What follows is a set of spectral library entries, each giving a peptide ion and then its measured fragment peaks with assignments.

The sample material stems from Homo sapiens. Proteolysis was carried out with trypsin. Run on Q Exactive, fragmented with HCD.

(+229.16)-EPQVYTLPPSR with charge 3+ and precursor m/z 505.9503
136.076[57] (imm(Y));
158.093[3] (y1-NH3);
175.119[18] (y1);
178.191[3];
187.144[5];
205.634[6];
226.119[7] (int. PQ);
228.632[12] (y4²⁺);
230.081[5];
230.170[9] (intact tag);
237.124[3] (int. YT-CO);
247.108[9] (int. YT-H2O);
265.119[5] (int. YT);
292.666[6];
299.172[9];
300.156[5];
331.219[6] (a1);
332.197[4];
342.178[12] (y3-NH3);
346.176[3];
359.213[30] (b1);
396.225[11];
438.247[7] (y4-H2O);
439.230[26] (y4-NH3);
456.257[100];
473.293[30];
507.795[3];
556.330[18] (a3);
569.341[18] (y5);
584.326[94] (b3);
626.363[3];
655.399[21] (a4);
666.368[4] (b4-NH3);
670.389[31] (y6);
683.394[51] (b4);
815.442[4] (y7-H2O);
833.453[14] (y7);
846.457[8] (b5);
929.495[12] (b6-H2O);
947.505[4] (b6)
Certainty: firm, 99%